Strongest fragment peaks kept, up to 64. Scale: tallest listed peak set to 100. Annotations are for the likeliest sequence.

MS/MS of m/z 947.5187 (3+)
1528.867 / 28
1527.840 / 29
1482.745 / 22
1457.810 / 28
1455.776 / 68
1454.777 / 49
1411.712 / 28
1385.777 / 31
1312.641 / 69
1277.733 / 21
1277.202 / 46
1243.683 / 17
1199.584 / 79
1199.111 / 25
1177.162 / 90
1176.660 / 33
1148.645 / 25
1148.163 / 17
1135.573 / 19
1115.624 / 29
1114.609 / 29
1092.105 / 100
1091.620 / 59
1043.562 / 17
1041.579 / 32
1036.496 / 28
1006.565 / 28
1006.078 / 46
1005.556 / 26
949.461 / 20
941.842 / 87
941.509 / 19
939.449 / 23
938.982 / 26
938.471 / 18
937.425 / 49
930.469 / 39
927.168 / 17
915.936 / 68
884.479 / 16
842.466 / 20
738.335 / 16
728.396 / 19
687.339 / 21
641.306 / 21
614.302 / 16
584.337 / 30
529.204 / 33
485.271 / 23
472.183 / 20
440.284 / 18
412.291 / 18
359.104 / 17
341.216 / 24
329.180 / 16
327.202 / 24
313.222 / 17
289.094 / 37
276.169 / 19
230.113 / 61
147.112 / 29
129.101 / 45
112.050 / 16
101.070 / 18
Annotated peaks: 101.070 (a1) | 129.101 (y1-H2O) | 147.112 (y1) | 230.113 (internal-TAG) | 289.094 (b2) | 327.202 (internal-AIAA) | 359.104 (b3-NH3) | 472.183 (b4-NH3) | 529.204 (b5-NH3) | 641.306 (b6-H2O) | 941.509 (prec-H2O^3+) | 941.842 (prec-NH3^3+) | 1005.556 (y21^2+) | 1043.562 (y10) | 1091.620 (y23^2+) | 1114.609 (y11) | 1148.163 (y24^2+) | 1176.660 (y25^2+) | 1177.162 (y25^2+ M+1) | 1385.777 (y14) | 1455.776 (b15) | 1527.840 (y16)
Candidate: QC(cam)SLGITAGQLAIAAGTIANSGVNPVTKK
Confidence: 0.90
Runners-up: none
Formula: C121H210N36O40S
Theoretical neutral mass: 2839.5226 Da
Species: Bacteroides intestinalis
Neutral mass: 2839.534 Da
Residues the ladder does not order: Q1-C2, S3-L4, T7-A8, G9-I13, G16-I18, N20-K28

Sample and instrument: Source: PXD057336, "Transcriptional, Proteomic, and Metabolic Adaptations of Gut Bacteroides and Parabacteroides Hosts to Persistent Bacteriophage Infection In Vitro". The proteins had been digested by trypsin. Fragmentation: HCD; instrument: Orbitrap Exploris 480.